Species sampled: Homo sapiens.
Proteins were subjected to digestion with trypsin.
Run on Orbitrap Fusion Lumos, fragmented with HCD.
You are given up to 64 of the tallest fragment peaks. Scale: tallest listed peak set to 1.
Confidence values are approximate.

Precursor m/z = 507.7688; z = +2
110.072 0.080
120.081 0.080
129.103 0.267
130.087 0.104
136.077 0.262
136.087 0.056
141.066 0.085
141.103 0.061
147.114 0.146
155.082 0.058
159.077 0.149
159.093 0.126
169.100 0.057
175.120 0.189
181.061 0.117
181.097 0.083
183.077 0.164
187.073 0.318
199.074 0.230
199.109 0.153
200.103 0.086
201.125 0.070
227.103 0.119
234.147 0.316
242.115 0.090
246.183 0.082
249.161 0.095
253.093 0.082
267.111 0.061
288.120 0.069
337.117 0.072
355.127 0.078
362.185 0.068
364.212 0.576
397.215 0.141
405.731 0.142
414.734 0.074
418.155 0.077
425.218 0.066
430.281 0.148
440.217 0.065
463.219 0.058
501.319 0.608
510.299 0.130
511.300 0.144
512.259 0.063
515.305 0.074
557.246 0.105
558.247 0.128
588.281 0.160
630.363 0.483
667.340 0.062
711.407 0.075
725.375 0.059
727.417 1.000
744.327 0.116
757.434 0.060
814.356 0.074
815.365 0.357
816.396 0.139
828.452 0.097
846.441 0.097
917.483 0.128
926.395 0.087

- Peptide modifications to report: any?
  No, nothing to report.

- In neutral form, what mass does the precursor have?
  1013.523 Da. Working: subtract the proton mass 1.00728 from the m/z, then multiply by 2.

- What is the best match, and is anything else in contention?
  {"GETPEAAALR": "very strong, 99%"}

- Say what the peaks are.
  - 727.417: y7
- 501.319: y5
- 364.212: y7²⁺
- 630.363: y6
- 187.073: b2
- 175.120: y1
- 159.077: a2
- 430.281: y4
- 405.731: y8-H2O²⁺
- 828.452: y8
- 414.734: y8²⁺
- 288.120: b3
- 440.217: internal PEAAA

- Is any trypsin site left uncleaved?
  Missed sites: 0.

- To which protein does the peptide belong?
  ADP-sugar pyrophosphatase (NUDT5, Q9UKK9), residues 102 to 111.

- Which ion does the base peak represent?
  m/z 727.417 is labelled y7, which refers to the last 7 residues (PEAAALR), charge 1+.

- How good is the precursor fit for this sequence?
  By calculation the m/z is 507.7644, which means an error of +8.7 ppm.